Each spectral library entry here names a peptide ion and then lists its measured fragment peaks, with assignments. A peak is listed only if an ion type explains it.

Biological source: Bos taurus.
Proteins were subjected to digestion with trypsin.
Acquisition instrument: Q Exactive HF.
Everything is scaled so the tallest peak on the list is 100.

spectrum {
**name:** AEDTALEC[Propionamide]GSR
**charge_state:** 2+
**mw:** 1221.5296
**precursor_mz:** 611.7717
peak;mz;I(rel);Ion
1;1022.4565;58;y9
2;907.4248;55;y8
3;806.3821;79;y7
4;735.3458;89;y6
5;622.2581;86;y5
6;493.2159;44;y4
7;316.1143;43;b3
8;217.0817;24;internal-DT
9;201.0869;87;b2
10;175.1193;39;y1
11;173.0918;100;a2
12;86.0970;35;immonium L/I
}
Assignment confidence: very high

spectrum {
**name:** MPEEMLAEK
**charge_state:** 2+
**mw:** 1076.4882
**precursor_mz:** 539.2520
peak;mz;I(rel);Ion
1;946.4559;31;y8
2;849.4021;26;y7
3;831.3975;3;y7-H2O
4;720.3593;21;y6
5;600.2695;6;internal-PEEML
6;591.3201;8;y5
7;487.1884;7;b4
8;473.7307;100;y8 2+
9;464.7254;4;y8-H2O 2+
10;460.2783;7;y4
11;358.1440;4;b3
12;356.1444;10;internal-PEE
13;347.1927;12;y3
14;276.1560;6;y2
15;258.1454;6;y2-H2O
16;229.1004;4;b2
17;227.1027;14;internal-PE
18;201.1057;9;a2
19;199.1080;9;internal-PE-CO
20;147.1128;29;y1
21;130.0863;16;y1-NH3
22;129.1023;24;y1-H2O
23;104.0531;97;immonium M
24;102.0552;9;immonium E
25;86.0968;41;immonium L/I
26;84.0813;12;immonium K-NH3
27;84.0448;6;immonium E-H2O
}
Assignment confidence: very high

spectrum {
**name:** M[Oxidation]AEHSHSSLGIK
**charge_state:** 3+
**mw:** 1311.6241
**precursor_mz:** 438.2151
peak;mz;I(rel);Ion
1;828.4515;17;y8
2;741.4204;11;y7
3;604.3660;32;y6
4;583.3034;15;y11 2+
5;538.7787;10;y10-H2O 2+
6;527.2208;9;b10 2+
7;518.2213;9;b10-H2O 2+
8;517.3323;14;y5
9;483.2629;11;y9 2+
10;474.2538;11;y9-H2O 2+
11;416.8822;80;parent-CH4SO 3+
12;414.7330;10;y8 2+
13;371.2164;7;y7 2+
14;258.1446;14;internal-SLG
15;240.1341;15;internal-SLG-H2O
16;191.0839;13;a2
17;155.0813;12;b2-CH4SO
18;147.1128;78;y1
19;130.0864;62;y1-NH3
20;129.1023;100;y1-H2O
21;110.0715;69;immonium H
22;102.0552;14;immonium E
}
Assignment confidence: very high

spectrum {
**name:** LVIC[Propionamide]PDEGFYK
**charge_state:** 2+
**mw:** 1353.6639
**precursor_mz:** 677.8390
peak;mz;I(rel);Ion
1;1142.5225;29;y9
2;1029.4263;35;y8
3;855.3854;100;y7
4;643.3114;22;y5
5;515.2170;14;y8 2+
6;514.2660;10;y4
7;326.2454;13;b3
8;288.1375;19;internal-IC[Propionamide]
9;260.1441;23;internal-IC[Propionamide]-CO
10;213.1594;90;b2
11;185.1647;69;a2
12;147.1129;11;y1
13;120.0817;10;immonium F
}
Assignment confidence: very high